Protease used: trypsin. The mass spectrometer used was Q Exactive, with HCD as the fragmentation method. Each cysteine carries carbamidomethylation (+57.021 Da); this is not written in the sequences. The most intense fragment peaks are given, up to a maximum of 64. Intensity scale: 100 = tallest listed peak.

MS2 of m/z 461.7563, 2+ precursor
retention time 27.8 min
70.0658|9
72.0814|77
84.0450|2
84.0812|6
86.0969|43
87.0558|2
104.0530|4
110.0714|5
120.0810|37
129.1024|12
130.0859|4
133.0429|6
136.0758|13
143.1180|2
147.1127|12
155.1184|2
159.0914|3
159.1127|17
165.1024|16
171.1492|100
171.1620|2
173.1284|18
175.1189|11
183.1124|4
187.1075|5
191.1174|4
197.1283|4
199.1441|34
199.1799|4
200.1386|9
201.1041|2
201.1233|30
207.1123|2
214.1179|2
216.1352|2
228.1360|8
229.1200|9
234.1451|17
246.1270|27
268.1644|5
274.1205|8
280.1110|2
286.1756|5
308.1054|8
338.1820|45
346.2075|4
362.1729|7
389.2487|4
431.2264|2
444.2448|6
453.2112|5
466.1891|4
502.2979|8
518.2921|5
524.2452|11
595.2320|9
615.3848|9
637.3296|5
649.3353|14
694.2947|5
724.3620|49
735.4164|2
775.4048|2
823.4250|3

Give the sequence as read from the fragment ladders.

The precursor has m/z 461.7563 and charge 2+, which gives a neutral mass of 921.498 Da.

The y series is read from the C-terminus and starts from water plus a proton (19.018):
y1 175.1189: +156.1011 = R
y2 338.1820: +163.0631 = Y
y3 453.2112: +115.0292 = D
y4 524.2452: +71.0340 = A
y5 637.3296: +113.0844 = L/I
y6 724.3620: +87.0324 = S
y7 823.4250: +99.0630 = V
Whole peptide (MH+) minus the last y ion: 99.08 = V

For the b series, read from the N-terminus and start from a proton (1.007):
b2 199.1441: +198.1368 = a gap consistent with V + V
b3 286.1756: +87.0315 = S

Peptide matched to the spectrum: VVSLADYR, computed mass 921.492 Da. Caveat: nothing in these steps tells L from I.

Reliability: highly likely, 90%
Ion assignments: 175.12 (y1); 338.18 (y2); 453.21 (y3); 524.25 (y4); 637.33 (y5); 724.36 (y6); 823.43 (y7); 199.14 (b2); 286.18 (b3); 268.16 (b3-18); 171.15 (a2); 159.11 (VS-28 internal); 173.13 (SL-28 internal); 183.11 (SL-18 internal); 187.11 (VS internal); 201.12 (SL internal); 72.08 (imm V); 86.10 (imm L/I); 136.08 (imm Y)